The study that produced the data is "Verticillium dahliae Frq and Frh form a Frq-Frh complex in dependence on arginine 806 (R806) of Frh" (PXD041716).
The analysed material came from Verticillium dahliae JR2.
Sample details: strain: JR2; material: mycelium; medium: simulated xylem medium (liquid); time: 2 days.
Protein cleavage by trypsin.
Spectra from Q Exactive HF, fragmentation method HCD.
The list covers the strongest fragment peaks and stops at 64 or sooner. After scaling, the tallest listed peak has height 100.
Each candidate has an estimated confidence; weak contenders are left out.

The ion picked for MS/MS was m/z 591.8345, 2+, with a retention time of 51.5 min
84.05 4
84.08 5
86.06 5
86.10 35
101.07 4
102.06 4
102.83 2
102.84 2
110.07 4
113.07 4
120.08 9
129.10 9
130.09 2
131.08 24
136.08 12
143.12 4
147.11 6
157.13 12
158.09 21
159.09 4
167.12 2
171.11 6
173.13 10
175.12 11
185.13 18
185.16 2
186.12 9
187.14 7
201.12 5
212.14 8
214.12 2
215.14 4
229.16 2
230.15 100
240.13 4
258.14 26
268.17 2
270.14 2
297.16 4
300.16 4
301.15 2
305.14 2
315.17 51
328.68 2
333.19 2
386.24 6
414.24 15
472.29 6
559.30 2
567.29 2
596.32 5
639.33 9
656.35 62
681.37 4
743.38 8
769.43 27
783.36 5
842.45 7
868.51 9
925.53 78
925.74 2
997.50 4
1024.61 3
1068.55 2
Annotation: 175.12 y1, 559.30 y4, 656.35 y5, 328.68 y5^2, 769.43 y6, 868.51 y7, 925.53 y8, 258.14 b2, 315.17 b3, 414.24 b4, 158.09 y1-17, 639.33 y5-17, 240.13 b2-18, 297.16 b3-18, 131.08 a1, 230.15 a2, 386.24 a4, 86.10 immonium L/I, 159.09 immonium W
Sequence: (+57.02)-TVGVLPPTWR
Confidence in the match: tentative
Could also be: nothing close
Neutral mass: 1181.654 Da